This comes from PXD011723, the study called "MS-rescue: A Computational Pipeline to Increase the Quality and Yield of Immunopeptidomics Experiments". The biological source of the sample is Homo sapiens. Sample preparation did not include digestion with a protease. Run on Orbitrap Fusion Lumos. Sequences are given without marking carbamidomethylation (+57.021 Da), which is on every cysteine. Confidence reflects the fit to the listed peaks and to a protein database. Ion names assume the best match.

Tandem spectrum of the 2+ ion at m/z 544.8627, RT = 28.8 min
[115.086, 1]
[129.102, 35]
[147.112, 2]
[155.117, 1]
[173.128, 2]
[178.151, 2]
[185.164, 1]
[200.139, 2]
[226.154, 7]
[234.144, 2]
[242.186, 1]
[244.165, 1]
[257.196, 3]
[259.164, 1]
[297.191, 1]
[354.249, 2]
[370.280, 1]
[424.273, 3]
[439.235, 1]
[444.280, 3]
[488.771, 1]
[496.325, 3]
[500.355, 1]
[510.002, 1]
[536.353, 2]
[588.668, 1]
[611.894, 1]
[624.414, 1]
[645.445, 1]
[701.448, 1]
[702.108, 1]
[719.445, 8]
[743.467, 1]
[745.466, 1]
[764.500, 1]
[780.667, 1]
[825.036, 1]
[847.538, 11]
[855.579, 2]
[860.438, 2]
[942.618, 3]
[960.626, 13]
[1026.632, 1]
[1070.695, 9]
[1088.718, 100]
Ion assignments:
  147.112 y1
  234.144 y2
  444.280 y4
  719.445 y6
  847.538 y7
  424.273 y7 2+
  960.626 y8
  242.186 b2
  370.280 b3
  645.445 b5
  855.579 b7
  942.618 b8
  129.102 y1-H2O
  536.353 parent-NH3 2+
  1088.718 parent
ID: KLKFKPLSK, firm
Chemical formula: C53H93N13O11
Calculated mass: 1087.7118 Da
Precursor mass error: -0.8 ppm
Taxon: Homo sapiens